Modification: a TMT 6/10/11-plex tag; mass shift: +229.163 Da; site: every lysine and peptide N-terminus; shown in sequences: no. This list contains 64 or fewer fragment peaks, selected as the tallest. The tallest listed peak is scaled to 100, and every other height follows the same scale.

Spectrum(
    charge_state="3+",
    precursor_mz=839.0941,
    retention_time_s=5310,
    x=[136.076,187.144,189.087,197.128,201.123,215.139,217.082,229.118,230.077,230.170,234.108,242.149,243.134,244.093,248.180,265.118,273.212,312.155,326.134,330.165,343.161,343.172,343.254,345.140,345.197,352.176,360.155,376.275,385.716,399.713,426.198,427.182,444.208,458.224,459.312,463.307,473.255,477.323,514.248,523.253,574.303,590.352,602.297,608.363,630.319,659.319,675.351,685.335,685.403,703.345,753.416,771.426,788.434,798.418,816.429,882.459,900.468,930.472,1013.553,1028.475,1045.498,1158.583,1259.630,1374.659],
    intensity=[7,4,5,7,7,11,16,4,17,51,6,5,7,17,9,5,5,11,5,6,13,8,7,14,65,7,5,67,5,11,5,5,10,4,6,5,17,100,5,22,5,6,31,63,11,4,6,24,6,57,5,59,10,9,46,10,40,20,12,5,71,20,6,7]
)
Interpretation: N[Deamidated]QETINDLTDQLEYMTK (confidence 98%)
Mods: deamidation on N1; Molecular formula: C102[13C]8H177N23[15N]2O39S; Matched intensity: 88%; Cleavages seen: 16 of 16; Observed mass: 2514.260 Da
Matched peaks: y1 376.275; y2 477.323; y3 608.363; y4 771.426; y5 900.468; y6 1013.553; b1 345.197; b2 473.255; b3 602.297; b4 703.345; b5 816.429; b6 930.472; b7 1045.498; b8 1158.583; b9 1259.630; b10 1374.659; y2-H2O 459.312; y3-H2O 590.352; y4-H2O 753.416; y5-H2O 882.459; b4-H2O 685.335; b5-H2O 798.418; b7-NH3 1028.475; a3 574.303; a4 675.351; a5 788.434; internal TI-CO 187.144; internal TD-CO 189.087; internal TI-H2O 197.128; internal DL-CO 201.123; internal TI 215.139; internal TD 217.082; internal DL 229.118; internal ND 230.077; internal QL 242.149; internal LE 243.134; internal DQ 244.093; internal DLT-H2O 312.155; internal DLT 330.165; internal IND 343.161; internal TDQ 345.140; internal TIND 444.208; internal ETIN 458.224; Imm-Y 136.076; intact tag 230.170

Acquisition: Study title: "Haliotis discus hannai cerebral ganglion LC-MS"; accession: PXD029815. This sample is of Haliotis discus hannai origin. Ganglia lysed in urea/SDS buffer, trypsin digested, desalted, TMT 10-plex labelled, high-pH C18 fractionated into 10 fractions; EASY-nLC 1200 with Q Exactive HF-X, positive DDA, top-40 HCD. Conditions of this sample: run type: fraction series; material: cerebral ganglion; time of day: 00:00 (group D) and 12:00 (group L) mixed in TMT set. Proteolysis was carried out with trypsin. The experiment used HCD for fragmentation.